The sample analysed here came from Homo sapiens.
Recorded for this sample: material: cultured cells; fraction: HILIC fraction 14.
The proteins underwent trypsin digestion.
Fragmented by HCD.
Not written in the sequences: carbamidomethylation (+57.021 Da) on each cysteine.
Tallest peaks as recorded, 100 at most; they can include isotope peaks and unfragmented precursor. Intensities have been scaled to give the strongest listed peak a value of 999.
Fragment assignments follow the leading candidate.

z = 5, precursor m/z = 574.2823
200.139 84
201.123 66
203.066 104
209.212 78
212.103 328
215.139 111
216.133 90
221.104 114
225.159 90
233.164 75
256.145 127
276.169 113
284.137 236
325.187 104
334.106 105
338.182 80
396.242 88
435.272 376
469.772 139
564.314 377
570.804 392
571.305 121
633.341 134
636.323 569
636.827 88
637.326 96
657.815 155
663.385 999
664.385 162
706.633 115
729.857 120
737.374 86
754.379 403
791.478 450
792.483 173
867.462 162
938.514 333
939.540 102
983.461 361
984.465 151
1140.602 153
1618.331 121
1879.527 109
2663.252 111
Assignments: y3 +FLR at 435.272, y4 +E at 564.314, y5 +V at 663.385, y6 +K at 791.478, y6^2+ at 396.242, y7^2+ +F at 469.772, y9 +SD at 1140.602, y9^2+ at 570.804, y10^2+ +M at 636.323, b2 +DS at 203.066, SK internal at 216.133, PW-CO internal at 256.145, FK internal at 276.169, PW internal at 284.137, MSD internal at 334.106, y9^2+ iso1 at 571.305, y10^2+ iso1 at 636.827, y10^2+ iso2 at 637.326, y5 iso1 at 664.385, y6 iso1 at 792.483
Possible identities:
  DSKPPGNLKECSPWMSDFKVEFLR - high
Mods: only the fixed ones; Theoretical neutral mass: 2866.3782 Da; Precursor error: -1.1 ppm; Bond coverage: 8 of 23; Organism: Homo sapiens; Neutral mass: 2866.375 Da; Order not shown by the fragments: D1-S2, K3-W14, S16-D17, F22-R24